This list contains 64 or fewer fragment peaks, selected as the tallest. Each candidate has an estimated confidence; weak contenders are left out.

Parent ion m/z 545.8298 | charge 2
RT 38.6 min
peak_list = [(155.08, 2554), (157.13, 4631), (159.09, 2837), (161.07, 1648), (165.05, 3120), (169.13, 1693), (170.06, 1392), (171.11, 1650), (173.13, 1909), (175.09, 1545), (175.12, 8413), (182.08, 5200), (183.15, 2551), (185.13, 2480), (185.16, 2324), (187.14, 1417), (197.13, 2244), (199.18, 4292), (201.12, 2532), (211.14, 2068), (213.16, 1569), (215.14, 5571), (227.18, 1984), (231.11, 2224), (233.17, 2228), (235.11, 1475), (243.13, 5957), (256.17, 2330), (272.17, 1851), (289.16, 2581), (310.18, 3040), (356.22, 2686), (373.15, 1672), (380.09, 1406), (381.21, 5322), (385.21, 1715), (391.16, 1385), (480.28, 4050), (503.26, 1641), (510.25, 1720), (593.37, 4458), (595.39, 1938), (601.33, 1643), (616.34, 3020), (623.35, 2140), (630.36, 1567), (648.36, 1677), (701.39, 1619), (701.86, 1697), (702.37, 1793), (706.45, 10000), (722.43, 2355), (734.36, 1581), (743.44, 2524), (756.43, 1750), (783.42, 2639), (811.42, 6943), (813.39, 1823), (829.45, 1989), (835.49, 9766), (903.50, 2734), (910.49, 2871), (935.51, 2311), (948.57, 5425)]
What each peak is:
  256.17 b3
  310.18 y2
  356.22 int(LEL)
  381.21 y3
  385.21 b4
  480.28 y4
  593.37 y5
  706.45 y6
  835.49 y7
  948.57 y8
Interpretation: AALELLVAYK
Probability correct: 99%
Modifications: none | Cleavages seen: 7 of 9 | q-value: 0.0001 | Observed mass: 1089.645 Da | Order not shown by the fragments: Y9-K10

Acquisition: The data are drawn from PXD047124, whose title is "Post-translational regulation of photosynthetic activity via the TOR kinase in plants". The biological source of the sample is Nicotiana benthamiana. Conditions of this sample: material: leaf; treatment: biotin labelling; time: 2 h; extract: streptavidin enrichment of biotinylated proteins. Cleaved with trypsin. The spectra come from Q Exactive, and fragmentation was by HCD.